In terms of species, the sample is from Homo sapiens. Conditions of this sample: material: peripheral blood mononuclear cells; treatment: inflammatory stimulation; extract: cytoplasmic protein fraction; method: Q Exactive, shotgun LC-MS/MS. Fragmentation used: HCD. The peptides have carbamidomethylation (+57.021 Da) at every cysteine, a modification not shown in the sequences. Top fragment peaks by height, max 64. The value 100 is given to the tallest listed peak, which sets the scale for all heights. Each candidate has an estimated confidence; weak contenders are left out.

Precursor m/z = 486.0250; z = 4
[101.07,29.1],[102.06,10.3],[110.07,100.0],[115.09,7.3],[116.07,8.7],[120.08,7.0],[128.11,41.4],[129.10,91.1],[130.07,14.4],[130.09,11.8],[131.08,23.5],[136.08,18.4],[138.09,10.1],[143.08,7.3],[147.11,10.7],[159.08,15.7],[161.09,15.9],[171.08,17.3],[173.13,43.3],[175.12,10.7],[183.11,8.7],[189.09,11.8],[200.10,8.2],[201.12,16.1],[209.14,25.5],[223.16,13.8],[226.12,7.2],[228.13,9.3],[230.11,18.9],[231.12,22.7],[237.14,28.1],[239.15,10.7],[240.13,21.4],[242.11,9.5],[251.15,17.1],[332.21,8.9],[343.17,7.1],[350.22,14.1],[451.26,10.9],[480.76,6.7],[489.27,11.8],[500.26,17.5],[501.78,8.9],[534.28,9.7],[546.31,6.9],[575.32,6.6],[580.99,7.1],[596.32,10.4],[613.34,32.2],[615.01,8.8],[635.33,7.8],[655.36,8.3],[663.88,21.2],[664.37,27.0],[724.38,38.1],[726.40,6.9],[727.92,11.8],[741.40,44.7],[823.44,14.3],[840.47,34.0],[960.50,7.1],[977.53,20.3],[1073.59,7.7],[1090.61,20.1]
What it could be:
1. VTSAQKHVLHVQLNRPN: very high, 99%
Modified residues: none
Molecular formula: C84H141N29O24
Theoretical neutral mass: 1940.0704 Da
Precursor error: +0.2 ppm
Matched intensity: 65%
Measured neutral mass: 1940.071 Da
Residues the ladder does not order: V1-T2, S3-Q5, H7-V8, N14-R15, P16-N17
Peaks accounted for:
[101.07,29.1] = imm(Q),[102.06,10.3] = unassigned,[110.07,100.0] = imm(H),[115.09,7.3] = unassigned,[116.07,8.7] = unassigned,[120.08,7.0] = unassigned,[128.11,41.4] = unassigned,[129.10,91.1] = unassigned,[130.07,14.4] = unassigned,[130.09,11.8] = unassigned,[131.08,23.5] = internal SA-CO,[136.08,18.4] = unassigned,[138.09,10.1] = unassigned,[143.08,7.3] = unassigned,[147.11,10.7] = unassigned,[159.08,15.7] = internal SA,[161.09,15.9] = internal TS-CO,[171.08,17.3] = internal TS-H2O,[173.13,43.3] = a2,[175.12,10.7] = unassigned,[183.11,8.7] = b2-H2O,[189.09,11.8] = internal TS,[200.10,8.2] = internal AQ,[201.12,16.1] = b2,[209.14,25.5] = internal HV-CO,[223.16,13.8] = internal LH-CO,[226.12,7.2] = unassigned,[228.13,9.3] = internal VQ,[230.11,18.9] = y2,[231.12,22.7] = unassigned,[237.14,28.1] = internal HV,[239.15,10.7] = unassigned,[240.13,21.4] = unassigned,[242.11,9.5] = unassigned,[251.15,17.1] = internal LH,[332.21,8.9] = unassigned,[343.17,7.1] = unassigned,[350.22,14.1] = internal HVL,[451.26,10.9] = unassigned,[480.76,6.7] = y8-NH3^2,[489.27,11.8] = y8^2,[500.26,17.5] = y4,[501.78,8.9] = unassigned,[534.28,9.7] = unassigned,[546.31,6.9] = unassigned,[575.32,6.6] = unassigned,[580.99,7.1] = y15^3,[596.32,10.4] = y5-NH3,[613.34,32.2] = y5,[615.01,8.8] = unassigned,[635.33,7.8] = unassigned,[655.36,8.3] = y11-NH3^2,[663.88,21.2] = y11^2,[664.37,27.0] = y11^2+i,[724.38,38.1] = y6-NH3,[726.40,6.9] = unassigned,[727.92,11.8] = y12^2,[741.40,44.7] = y6,[823.44,14.3] = y7-NH3,[840.47,34.0] = y7,[960.50,7.1] = y8-NH3,[977.53,20.3] = y8,[1073.59,7.7] = y9-NH3,[1090.61,20.1] = y9